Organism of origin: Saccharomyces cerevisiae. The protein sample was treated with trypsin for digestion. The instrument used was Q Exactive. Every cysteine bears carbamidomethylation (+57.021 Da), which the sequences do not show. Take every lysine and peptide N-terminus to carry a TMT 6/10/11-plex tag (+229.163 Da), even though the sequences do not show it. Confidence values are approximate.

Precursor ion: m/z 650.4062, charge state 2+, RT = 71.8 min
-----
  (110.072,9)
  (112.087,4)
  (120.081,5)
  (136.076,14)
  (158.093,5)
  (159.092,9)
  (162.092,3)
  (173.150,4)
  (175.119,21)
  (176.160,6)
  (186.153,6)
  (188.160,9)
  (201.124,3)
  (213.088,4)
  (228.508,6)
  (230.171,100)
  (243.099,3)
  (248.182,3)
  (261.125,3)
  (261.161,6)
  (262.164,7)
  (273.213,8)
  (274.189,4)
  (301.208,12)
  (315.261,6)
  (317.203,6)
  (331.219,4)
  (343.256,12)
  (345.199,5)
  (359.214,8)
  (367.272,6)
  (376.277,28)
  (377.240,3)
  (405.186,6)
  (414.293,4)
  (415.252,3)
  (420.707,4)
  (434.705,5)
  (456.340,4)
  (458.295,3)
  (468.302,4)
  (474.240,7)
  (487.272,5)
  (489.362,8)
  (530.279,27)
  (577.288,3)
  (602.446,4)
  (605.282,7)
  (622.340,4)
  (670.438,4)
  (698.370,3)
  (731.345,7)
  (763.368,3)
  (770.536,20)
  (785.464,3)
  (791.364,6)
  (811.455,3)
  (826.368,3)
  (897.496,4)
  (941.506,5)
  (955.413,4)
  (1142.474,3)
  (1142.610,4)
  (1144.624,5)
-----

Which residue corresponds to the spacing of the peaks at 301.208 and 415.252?
With a residue mass of 114.043, asparagine (N) matches the gap of 114.044.

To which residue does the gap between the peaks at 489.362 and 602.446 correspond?
The distance between the peaks is 113.084, which fits the residue mass of leucine or isoleucine (L/I), 113.084.

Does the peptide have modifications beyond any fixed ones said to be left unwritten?
The answer is no.

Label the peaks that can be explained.
y1 at 376.277 | y2 at 489.362 | y3 at 602.446 | y5 at 770.536 | b1 at 301.208 | b2 at 415.252 | b3 at 530.279 | b5 at 698.370 | b6 at 811.455 | a1 at 273.213 | whole tag at 230.171

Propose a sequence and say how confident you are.
ANDPALLK
How sure: confident

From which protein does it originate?
Small ribosomal subunit protein mS29 (RSM23, Q01163), residues 215 to 222.

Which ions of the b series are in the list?
b1, b2, b3, b5 and b6.